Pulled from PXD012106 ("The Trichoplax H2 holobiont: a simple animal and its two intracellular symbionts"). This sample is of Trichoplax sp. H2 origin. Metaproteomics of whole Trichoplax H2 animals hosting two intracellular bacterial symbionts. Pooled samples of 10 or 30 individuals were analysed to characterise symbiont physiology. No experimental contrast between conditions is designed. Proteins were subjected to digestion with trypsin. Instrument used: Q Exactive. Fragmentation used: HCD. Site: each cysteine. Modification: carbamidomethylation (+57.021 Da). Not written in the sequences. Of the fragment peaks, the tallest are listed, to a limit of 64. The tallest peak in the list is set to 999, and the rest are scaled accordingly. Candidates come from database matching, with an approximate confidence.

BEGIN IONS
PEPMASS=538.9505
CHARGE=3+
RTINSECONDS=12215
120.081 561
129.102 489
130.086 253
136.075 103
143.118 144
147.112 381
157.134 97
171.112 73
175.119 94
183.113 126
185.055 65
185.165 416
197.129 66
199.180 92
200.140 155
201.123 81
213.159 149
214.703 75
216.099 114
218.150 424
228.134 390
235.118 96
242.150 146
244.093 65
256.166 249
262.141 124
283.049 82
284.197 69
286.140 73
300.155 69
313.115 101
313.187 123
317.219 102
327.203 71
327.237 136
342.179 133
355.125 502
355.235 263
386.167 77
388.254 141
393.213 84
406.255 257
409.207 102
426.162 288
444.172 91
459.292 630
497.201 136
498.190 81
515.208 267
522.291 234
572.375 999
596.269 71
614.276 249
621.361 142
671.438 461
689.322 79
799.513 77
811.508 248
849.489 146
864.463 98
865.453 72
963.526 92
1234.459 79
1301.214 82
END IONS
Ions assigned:
* 572.375 = y6
* 459.292 = y5
* 355.125 = b3-18
* 129.102 = y1-18
* 671.438 = y7
* 218.150 = y2
* 185.165 = int VI-28
* 147.112 = y1
* 426.162 = b4-18
* 515.208 = b5
* 355.235 = int VIAA
* 130.086 = y1-17
* 256.166 = int IAA
* 614.276 = b6
* 200.140 = y2-18
* 213.159 = int VI
* 242.150 = int AAV
* 143.118 = int AV-28
* 388.254 = y4
* 497.201 = b5-18
* 313.187 = int AAVA
* 216.099 = int SQ
* 317.219 = y3
* 444.172 = b4
* 201.123 = y2-17
* 386.167 = int DQAA
* 171.112 = int AV
* 286.140 = int AVD
* 596.269 = b6-18
* 284.197 = int VIA
* 244.093 = int DQ
Rank 1: EDQAAVDSQVIAAVAK, probability 0.99
Chemical formula: C68H115N19O26
Monoisotopic mass: 1613.8261 Da
Cleavages seen: 10 of 15
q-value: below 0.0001
From protein: Large ribosomal subunit protein eL6 (TRIADDRAFT_37142, B3RMU2)
Order not fixed by the main ion series: E1-A4, D7-Q9
Likely interfering peptide: LNNLVLFDK (2+), giving b2 228.134, y2 262.141, b3 342.179, y3 409.207, y4 522.291, y5 621.361